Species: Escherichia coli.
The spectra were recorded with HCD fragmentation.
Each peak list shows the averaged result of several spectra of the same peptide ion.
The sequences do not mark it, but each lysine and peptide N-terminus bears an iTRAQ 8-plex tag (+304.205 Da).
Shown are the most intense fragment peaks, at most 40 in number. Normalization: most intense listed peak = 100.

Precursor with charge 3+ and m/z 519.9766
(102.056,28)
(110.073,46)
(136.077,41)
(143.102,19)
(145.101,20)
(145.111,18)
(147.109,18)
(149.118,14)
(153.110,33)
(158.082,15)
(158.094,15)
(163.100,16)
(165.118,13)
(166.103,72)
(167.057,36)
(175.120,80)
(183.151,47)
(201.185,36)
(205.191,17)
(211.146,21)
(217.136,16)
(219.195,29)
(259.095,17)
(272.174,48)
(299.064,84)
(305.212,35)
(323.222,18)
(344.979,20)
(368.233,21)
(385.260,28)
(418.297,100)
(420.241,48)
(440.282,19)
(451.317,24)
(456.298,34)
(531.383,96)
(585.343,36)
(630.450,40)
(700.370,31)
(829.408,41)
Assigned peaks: y(1) at 175.120, y(3) at 385.260, y(4) at 456.298, y(5) at 585.343, y(6) at 700.370, y(7) at 829.408, b(1) at 418.297, b(2) at 531.383, b(3) at 630.450, y(1)-NH3 at 158.094, y(3)-NH3 at 368.233, E immonium at 102.056, intact tag at 305.212
Leading candidate: ILVVEDEAPIR
Match confidence: 99%
Chemical formula: C63[13C]7H120N17[15N]O21; Theoretical neutral mass: 1556.9081 Da; Explained intensity: 42%; Bond coverage: 9 of 10; Protein match: Phosphate regulon transcriptional regulatory protein PhoB (phoB, P0AFJ5); Position in protein: 5-15; Protein's organism: Escherichia coli